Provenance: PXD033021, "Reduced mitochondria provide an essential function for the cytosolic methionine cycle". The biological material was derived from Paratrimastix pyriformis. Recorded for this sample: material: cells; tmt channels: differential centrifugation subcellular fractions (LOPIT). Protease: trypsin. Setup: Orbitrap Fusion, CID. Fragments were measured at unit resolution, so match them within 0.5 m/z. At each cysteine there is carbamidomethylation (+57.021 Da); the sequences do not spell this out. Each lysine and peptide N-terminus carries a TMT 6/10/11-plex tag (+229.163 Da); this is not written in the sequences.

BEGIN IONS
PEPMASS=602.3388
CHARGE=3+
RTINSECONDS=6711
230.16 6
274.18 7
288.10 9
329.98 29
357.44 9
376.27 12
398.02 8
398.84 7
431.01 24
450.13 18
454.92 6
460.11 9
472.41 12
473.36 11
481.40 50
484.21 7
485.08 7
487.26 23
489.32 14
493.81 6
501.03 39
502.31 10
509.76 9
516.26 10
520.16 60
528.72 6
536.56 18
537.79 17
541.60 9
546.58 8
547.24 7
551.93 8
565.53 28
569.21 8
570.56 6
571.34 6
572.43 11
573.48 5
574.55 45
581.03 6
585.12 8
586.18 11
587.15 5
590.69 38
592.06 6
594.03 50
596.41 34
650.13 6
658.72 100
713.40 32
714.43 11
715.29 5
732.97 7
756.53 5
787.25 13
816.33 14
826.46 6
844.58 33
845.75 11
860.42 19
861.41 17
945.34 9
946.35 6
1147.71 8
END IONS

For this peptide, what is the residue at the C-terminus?
Arginine (R).

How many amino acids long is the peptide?
The peptide has 15 residues.

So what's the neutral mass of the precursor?
1803.995 Da; that is (m/z − 1.00728) times 3.

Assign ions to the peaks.
274.18  y2 +VR
460.11  y4 +SV
658.72  y6 +PT
329.98  y6^2+
787.25  y7 +E
844.58  y8 +G
945.34  y9 +T
487.26  b3 +GEA
713.40  b5 +IL
357.44  b5^2+
860.42  b6 +F
481.40  b7^2+ +T
509.76  b8^2+ +G
1147.71  b9 +E
574.55  b9^2+
816.33  b14^2+
826.46  y8-18
472.41  b7-18^2+
501.03  b8-18^2+
565.53  b9-18^2+
572.43  a4
596.41  precursor-18^3+
714.43  b5 iso1
845.75  y8 iso1
946.35  y9 iso1

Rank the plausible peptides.
GEAILFTGEPTSVVR
Chance of being right: 99%
Lower-ranked matches: none found